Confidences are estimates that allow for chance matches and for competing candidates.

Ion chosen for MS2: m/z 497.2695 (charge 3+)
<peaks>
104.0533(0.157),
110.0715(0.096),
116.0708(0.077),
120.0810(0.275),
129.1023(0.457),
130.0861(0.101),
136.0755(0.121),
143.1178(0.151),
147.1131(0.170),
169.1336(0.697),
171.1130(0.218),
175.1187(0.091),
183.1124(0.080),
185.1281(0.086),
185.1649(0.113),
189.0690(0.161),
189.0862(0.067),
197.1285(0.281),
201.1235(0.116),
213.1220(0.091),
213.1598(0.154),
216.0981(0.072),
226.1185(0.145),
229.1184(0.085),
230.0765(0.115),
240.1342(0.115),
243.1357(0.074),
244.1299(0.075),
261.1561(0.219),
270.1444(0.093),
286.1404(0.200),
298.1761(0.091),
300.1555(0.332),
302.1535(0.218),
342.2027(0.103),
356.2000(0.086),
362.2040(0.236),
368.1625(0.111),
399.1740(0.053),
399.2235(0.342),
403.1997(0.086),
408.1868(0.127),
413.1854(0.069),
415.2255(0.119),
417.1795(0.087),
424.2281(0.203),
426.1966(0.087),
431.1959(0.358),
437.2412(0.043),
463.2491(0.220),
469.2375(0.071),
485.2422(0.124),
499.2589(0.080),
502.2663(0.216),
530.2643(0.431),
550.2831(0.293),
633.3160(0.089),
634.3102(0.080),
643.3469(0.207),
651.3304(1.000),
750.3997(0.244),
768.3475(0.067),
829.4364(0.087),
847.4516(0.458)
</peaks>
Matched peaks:
147.11: y1
261.16: y2
362.20: y3
463.25: y4
550.28: y5
651.33: y6
750.40: y7
847.45: y8
424.23: y8++
189.07: b2
302.15: b3
431.20: b4
530.26: b5
643.35: b6
129.10: y1-H2O
130.09: y1-NH3
244.13: y2-NH3
633.32: y6-H2O
634.31: y6-NH3
829.44: y8-H2O
415.23: y8-H2O++
413.19: b4-H2O
403.20: a4
502.27: a5
143.12: internal-GL-CO
169.13: internal-PV-CO
171.11: internal-GL
183.11: internal-VT-H2O
185.16: internal-VI-CO
189.09: internal-TS
197.13: internal-PV
201.12: internal-VT
213.16: internal-VI
216.10: internal-TN
229.12: internal-EV
243.14: internal-LE
298.18: internal-PVT
300.16: internal-GLE
342.20: internal-LEV
399.22: internal-GLEV
104.05: M immonium
Potential peptides:
#1 MGLEVIPVTSTTNK (99%)
Precursor error: +0.6 ppm
Intensity explained: 79%
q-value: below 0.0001
Source protein: Pre-mRNA 3'-end-processing factor FIP1 (Fip1l1, Q9D824)
Residues: 196-209
Protein's organism: Mus musculus
Residues the ladder does not order: M1-G2

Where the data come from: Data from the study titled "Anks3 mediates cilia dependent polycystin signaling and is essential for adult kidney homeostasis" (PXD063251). Sample species: Mus musculus. The study asks how Anks3 mediates cilia-dependent polycystin signaling in the kidney. Anks3 was immunoprecipitated from primary kidney cell cultures of an inducible Pkd1 conditional mouse line, with (Pkd1 knockout) or without (wild type) in vitro doxycycline induction, three mice each. The Anks3 interactors and phosphorylation changes were compared by label-free proteomics. Conditions of this sample: strain: Pkd1 flox/flox; Pax8rtTA; TetOCre; material: primary kidney cell culture; extract: anti-Anks3 immunoprecipitate, 75 kDa gel band. Digest: trypsin. Spectra were acquired on Q Exactive Plus.